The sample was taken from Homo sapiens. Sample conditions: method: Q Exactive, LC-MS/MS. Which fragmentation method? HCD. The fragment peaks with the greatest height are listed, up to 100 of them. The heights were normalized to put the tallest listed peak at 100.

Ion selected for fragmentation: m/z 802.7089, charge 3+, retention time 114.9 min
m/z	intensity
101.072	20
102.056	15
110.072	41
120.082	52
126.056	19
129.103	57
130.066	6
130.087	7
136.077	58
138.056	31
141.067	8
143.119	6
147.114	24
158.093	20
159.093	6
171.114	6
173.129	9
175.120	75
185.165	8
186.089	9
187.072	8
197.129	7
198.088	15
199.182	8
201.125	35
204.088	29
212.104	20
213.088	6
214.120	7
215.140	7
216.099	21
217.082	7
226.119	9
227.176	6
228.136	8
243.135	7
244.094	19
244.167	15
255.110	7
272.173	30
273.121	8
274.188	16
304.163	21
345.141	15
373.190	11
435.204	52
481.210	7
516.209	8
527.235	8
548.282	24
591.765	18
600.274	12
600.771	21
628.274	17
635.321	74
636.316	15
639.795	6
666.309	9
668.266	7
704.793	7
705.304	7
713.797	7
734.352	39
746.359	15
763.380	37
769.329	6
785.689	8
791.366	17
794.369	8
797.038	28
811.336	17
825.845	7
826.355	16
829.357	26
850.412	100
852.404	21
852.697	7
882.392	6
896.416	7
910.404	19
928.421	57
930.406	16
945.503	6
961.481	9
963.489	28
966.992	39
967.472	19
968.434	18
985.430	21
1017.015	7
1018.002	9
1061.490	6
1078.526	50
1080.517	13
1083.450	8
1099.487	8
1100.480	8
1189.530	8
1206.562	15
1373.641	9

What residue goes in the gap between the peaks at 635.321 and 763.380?
Taking the difference yields 128.059, in agreement with glutamine (Q), residue mass 128.059.

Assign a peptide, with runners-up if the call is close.
EVDHFSNVGNTQDLSQSIMER 0.99

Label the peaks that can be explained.
immonium Q = 101.072 | a1 = 102.056 | immonium H = 110.072 | immonium F = 120.082 | y1-NH3 = 158.093 | y1 = 175.120 | internal-NT-H2O = 198.088 | a2 = 201.125 | internal-NV = 214.120 | internal-NT = 216.099 | internal-QD = 244.094 | internal-GNT-H2O = 255.110 | internal-GNT = 273.121 | y2 = 304.163 | internal-TQD = 345.141 | y6-H2O^2 = 373.190 | y3 = 435.204 | b4 = 481.210 | b11-H2O^2 = 591.765 | b11^2 = 600.771 | b5 = 628.274 | y5 = 635.321 | b13-NH3^2 = 713.797 | y6-NH3 = 746.359 | y6 = 763.380 | parent-NH3^3 = 797.038 | b7-H2O = 811.336 | b7 = 829.357 | y7 = 850.412 | b8-H2O = 910.404 | b8 = 928.421 | y8 = 963.489 | y9-NH3 = 1061.490 | y9 = 1078.526 | b10 = 1099.487

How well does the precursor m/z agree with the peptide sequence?
Error +5.4 ppm vs. calculated m/z 802.7045.

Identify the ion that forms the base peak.
It is y7 at m/z 850.412: the last 7 residues (SQSIMER), charge 1+.